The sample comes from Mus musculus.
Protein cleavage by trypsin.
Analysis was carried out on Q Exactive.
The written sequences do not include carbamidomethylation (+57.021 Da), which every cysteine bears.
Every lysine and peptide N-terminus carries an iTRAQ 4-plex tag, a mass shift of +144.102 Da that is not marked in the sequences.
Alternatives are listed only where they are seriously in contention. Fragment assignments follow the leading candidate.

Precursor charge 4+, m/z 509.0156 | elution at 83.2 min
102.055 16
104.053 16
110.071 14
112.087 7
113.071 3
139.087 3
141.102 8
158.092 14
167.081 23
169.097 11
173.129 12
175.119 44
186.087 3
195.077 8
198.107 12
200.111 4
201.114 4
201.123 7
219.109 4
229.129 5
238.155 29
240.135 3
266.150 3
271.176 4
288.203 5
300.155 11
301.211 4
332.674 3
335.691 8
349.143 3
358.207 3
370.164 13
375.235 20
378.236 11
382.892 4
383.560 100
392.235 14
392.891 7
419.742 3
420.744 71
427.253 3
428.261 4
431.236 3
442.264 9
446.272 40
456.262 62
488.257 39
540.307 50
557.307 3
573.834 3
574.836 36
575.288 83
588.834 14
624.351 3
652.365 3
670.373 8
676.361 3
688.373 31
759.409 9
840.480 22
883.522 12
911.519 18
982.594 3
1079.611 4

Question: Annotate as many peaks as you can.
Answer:
  112.09 imm(R-17)
  141.10 PA-28 internal
  158.09 y1-17
  169.10 PA internal
  173.13 SL-28 internal
  175.12 y1
  186.09 GQ internal
  201.12 SL internal
  229.13 y2-17
  301.21 b1
  335.69 b6^2+
  392.24 b7^2+
  420.74 b8^2+
  431.24 y4
  456.26 b9^2+
  488.26 y5
  540.31 b11-98^2+
  575.29 y6
  588.83 b12-98^2+
  624.35 b13-98^2+
  652.37 b6-18
  670.37 b6
  688.37 y7
  759.41 y8
  840.48 b8
  883.52 a9
  911.52 b9
  1079.61 b11-98

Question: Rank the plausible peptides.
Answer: RPAGGSLGAVS(ph)PALSGGQAR [0.99]

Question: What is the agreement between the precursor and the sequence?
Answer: Since the calculated m/z is 509.0157, the error works out to -0.2 ppm.